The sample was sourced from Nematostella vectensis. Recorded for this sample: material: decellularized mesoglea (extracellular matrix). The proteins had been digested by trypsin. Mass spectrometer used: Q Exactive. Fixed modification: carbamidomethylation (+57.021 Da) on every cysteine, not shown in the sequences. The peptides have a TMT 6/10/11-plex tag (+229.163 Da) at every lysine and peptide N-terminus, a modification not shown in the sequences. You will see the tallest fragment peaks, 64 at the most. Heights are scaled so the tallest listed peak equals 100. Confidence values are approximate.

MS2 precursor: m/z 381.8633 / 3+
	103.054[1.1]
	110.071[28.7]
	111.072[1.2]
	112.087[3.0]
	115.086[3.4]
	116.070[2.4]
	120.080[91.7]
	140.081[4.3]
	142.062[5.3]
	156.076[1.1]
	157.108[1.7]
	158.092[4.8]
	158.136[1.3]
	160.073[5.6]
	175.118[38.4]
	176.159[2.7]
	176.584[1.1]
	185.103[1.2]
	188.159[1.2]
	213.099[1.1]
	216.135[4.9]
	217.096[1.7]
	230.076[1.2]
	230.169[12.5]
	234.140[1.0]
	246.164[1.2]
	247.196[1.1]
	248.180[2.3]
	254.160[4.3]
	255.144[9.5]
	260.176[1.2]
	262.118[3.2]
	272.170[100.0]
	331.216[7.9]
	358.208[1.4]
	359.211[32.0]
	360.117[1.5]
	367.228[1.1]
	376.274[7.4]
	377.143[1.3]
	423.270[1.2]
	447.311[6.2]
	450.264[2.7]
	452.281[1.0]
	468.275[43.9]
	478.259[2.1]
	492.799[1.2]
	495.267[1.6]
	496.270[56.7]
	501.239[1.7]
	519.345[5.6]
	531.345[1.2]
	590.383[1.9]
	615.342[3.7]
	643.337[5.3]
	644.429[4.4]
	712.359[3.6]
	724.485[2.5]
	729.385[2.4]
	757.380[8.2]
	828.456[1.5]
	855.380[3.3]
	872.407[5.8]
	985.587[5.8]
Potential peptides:
  EHFNDPR (confidence 0.99)
Modified residues: only the fixed ones
Molecular formula: C47[13C]4H75N14[15N]O15
Theoretical neutral mass: 1142.5672 Da
Precursor mass error: +0.8 ppm
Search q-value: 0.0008
Neutral mass: 1142.568 Da
Residues the ladder does not order: none
Peak annotations:
	103.054[1.1] ?
	110.071[28.7] imm(H)
	111.072[1.2] ?
	112.087[3.0] imm(R-NH3)
	115.086[3.4] ?
	116.070[2.4] ?
	120.080[91.7] imm(F)
	140.081[4.3] ?
	142.062[5.3] ?
	156.076[1.1] ?
	157.108[1.7] y1-H2O
	158.092[4.8] y1-NH3
	158.136[1.3] ?
	160.073[5.6] ?
	175.118[38.4] y1
	176.159[2.7] ?
	176.584[1.1] ?
	185.103[1.2] ?
	188.159[1.2] ?
	213.099[1.1] ?
	216.135[4.9] ?
	217.096[1.7] ?
	230.076[1.2] internal ND
	230.169[12.5] whole tag
	234.140[1.0] ?
	246.164[1.2] ?
	247.196[1.1] ?
	248.180[2.3] ?
	254.160[4.3] y2-H2O
	255.144[9.5] y2-NH3
	260.176[1.2] ?
	262.118[3.2] internal FN
	272.170[100.0] y2
	331.216[7.9] a1
	358.208[1.4] ?
	359.211[32.0] b1
	360.117[1.5] ?
	367.228[1.1] ?
	376.274[7.4] ?
	377.143[1.3] internal FND
	423.270[1.2] ?
	447.311[6.2] ?
	450.264[2.7] ?
	452.281[1.0] ?
	468.275[43.9] a2
	478.259[2.1] b2-H2O
	492.799[1.2] ?
	495.267[1.6] ?
	496.270[56.7] b2
	501.239[1.7] y4
	519.345[5.6] ?
	531.345[1.2] ?
	590.383[1.9] ?
	615.342[3.7] a3
	643.337[5.3] b3
	644.429[4.4] ?
	712.359[3.6] ?
	724.485[2.5] ?
	729.385[2.4] a4
	757.380[8.2] b4
	828.456[1.5] ?
	855.380[3.3] b5-NH3
	872.407[5.8] b5
	985.587[5.8] ?